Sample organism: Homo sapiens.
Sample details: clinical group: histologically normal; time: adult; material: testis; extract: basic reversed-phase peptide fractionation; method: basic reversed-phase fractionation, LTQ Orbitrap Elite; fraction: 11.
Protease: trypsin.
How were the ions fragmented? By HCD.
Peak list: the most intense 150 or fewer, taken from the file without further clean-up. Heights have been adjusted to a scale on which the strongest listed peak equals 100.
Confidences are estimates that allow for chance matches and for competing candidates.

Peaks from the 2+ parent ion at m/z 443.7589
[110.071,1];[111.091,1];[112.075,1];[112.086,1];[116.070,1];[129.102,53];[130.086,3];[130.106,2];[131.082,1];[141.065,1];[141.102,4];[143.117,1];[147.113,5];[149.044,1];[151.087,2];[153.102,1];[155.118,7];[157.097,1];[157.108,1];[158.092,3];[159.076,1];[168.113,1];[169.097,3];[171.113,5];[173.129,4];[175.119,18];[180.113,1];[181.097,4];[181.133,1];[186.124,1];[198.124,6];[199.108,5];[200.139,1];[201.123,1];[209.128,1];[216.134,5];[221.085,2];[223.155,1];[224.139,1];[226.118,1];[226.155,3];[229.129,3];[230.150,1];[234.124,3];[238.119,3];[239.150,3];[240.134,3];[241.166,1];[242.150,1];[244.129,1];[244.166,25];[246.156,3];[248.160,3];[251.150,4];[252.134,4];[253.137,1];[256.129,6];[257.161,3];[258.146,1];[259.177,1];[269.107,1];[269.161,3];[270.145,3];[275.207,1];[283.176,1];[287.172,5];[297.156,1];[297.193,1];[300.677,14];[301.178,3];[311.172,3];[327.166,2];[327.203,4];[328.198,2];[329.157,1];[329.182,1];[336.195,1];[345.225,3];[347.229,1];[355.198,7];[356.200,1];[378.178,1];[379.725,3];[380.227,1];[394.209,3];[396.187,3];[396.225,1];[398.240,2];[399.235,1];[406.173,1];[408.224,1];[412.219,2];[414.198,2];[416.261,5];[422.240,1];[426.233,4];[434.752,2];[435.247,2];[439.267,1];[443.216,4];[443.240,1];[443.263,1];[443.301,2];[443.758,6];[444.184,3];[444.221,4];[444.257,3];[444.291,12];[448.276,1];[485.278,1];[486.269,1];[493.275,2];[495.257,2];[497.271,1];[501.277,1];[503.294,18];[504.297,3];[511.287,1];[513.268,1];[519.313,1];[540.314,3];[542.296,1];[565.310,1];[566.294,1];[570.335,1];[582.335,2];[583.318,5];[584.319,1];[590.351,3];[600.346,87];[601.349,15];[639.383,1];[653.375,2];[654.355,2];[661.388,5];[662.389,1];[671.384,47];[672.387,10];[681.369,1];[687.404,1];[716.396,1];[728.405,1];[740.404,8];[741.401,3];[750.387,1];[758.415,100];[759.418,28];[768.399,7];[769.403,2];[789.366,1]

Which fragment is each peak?
175.12 (y1 +R); 246.16 (y2 +A); 345.23 (y3 +V); 416.26 (y4 +A); 503.29 (y5 +S); 600.35 (y6 +P); 300.68 (y6++); 671.38 (y7 +A); 336.20 (y7++); 758.42 (y8 +S); 216.13 (b2 +KS); 287.17 (b3 +A); 542.30 (b6 +PSA); 157.11 (y1-H2O); 158.09 (y1-NH3); 229.13 (y2-NH3); 328.20 (y3-NH3); 399.24 (y4-NH3); 486.27 (y5-NH3); 582.34 (y6-H2O); 583.32 (y6-NH3); 653.38 (y7-H2O); 654.36 (y7-NH3); 740.40 (y8-H2O); 198.12 (b2-H2O); 199.11 (b2-NH3); 269.16 (b3-H2O); 270.15 (b3-NH3); 259.18 (a3); 434.75 (precursor-H2O++); 435.25 (precursor-NH3++); 443.76 (precursor++); 131.08 (int SA-CO); 141.07 (int SA-H2O); 141.10 (int AP-CO); 143.12 (int AV-CO); 159.08 (int SA); 169.10 (int AP); 171.11 (int AV); 238.12 (int SAP-H2O); 240.13 (int SAV-H2O); 242.15 (int AVA); 256.13 (int SAP); 258.15 (int SAV); 327.17 (int APSA); 329.18 (int SAVA); 355.20 (int PSAV); 426.23 (int PSAVA); 112.09 (Imm-R-NH3); 301.18 (y6++ isotope); 356.20 (int PSAV isotope); 444.26 (precursor++ isotope); 504.30 (y5 isotope); 584.32 (y6-NH3 isotope); 601.35 (y6 isotope); 672.39 (y7 isotope); 741.40 (y8-H2O isotope); 759.42 (y8 isotope)

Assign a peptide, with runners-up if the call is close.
{"KSAPSAVAR": 0.99}

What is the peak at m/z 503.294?
m/z 503.294 is due to y5, that is, the last 5 residues (SAVAR), charge 1+.

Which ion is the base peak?
The annotation at m/z 758.415 is y8, which stands for the last 8 residues (SAPSAVAR), charge 1+.

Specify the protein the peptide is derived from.
RNA-binding motif protein, Y chromosome, family 1 member B (RBMY1B, A6NDE4), residues 165 to 173 (other genes whose proteins hold it: 5).

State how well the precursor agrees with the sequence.
m/z (calc) = 443.7589; error = 0.0 ppm.